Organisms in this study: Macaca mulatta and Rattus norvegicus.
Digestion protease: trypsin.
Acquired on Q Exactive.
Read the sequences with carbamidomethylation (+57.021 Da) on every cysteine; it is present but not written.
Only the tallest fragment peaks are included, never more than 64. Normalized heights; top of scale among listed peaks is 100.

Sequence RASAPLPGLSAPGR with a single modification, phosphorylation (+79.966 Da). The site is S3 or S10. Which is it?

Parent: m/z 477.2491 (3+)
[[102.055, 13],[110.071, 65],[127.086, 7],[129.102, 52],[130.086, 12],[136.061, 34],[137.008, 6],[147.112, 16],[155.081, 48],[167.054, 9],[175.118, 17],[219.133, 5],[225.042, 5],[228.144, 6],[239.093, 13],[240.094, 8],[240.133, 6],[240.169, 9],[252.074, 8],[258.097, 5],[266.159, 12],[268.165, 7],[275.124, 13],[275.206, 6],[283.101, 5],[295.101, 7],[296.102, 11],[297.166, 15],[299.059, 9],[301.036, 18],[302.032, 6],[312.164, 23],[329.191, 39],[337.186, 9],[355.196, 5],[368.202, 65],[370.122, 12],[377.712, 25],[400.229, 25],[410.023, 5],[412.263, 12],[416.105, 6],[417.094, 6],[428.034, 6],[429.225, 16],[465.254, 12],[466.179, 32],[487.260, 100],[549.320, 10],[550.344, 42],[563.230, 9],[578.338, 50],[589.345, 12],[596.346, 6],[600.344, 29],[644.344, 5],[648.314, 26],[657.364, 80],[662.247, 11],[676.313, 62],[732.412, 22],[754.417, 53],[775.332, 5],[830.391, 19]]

With the modification at S3, the peptide reads RAS[Phospho]APLPGLSAPGR. It is S3, and not S10, that fits y5 at 487.260, y7 at 657.364 and b6 at 676.313.

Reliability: firm, 99%
Fragment matches: 127.086 -> internal PG-CO, 155.081 -> internal PG, 175.118 -> y1, 228.144 -> b2, 268.165 -> internal LPG, 297.166 -> b3-H3PO4, 312.164 -> y3-NH3, 329.191 -> y3, 355.196 -> internal PGLS, 368.202 -> b4-H3PO4, 377.712 -> y8²⁺, 400.229 -> y4, 465.254 -> b5-H3PO4, 466.179 -> b4, 487.260 -> y5, 563.230 -> b5, 578.338 -> b6-H3PO4, 600.344 -> y6, 657.364 -> y7, 676.313 -> b6, 732.412 -> b8-H3PO4, 754.417 -> y8, 830.391 -> b8